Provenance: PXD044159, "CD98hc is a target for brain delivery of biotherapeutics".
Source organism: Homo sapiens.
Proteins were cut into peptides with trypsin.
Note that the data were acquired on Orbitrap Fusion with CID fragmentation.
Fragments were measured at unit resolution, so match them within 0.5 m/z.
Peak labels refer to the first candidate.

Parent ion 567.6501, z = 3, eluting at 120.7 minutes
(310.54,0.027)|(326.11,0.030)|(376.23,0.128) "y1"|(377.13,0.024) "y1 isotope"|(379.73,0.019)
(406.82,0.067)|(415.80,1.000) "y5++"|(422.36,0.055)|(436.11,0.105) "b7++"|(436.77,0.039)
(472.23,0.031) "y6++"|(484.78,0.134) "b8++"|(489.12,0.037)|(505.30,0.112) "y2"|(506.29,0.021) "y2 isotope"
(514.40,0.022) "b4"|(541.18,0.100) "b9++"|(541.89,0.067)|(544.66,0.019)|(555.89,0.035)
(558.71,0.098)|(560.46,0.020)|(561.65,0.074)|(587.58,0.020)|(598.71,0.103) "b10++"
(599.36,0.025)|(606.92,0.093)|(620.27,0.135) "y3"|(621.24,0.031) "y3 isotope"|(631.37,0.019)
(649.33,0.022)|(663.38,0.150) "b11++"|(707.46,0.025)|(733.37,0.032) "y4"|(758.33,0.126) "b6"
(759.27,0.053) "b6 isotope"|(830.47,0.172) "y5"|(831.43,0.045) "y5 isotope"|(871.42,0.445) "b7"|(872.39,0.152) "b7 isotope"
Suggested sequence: RFPLEDIPLDEK(tmt) (confidence 0.99)
PTMs: a TMT 6/10/11-plex tag on K12 | Molecular formula: C75[13C]4H126N17[15N]O23 | Precursor mass error: -3.7 ppm | Explained intensity: 80% | Backbone bonds with an ion: 7 of 11 | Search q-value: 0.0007 | Species: Homo sapiens | Stretches of unproven order: R1-L4, E5-D6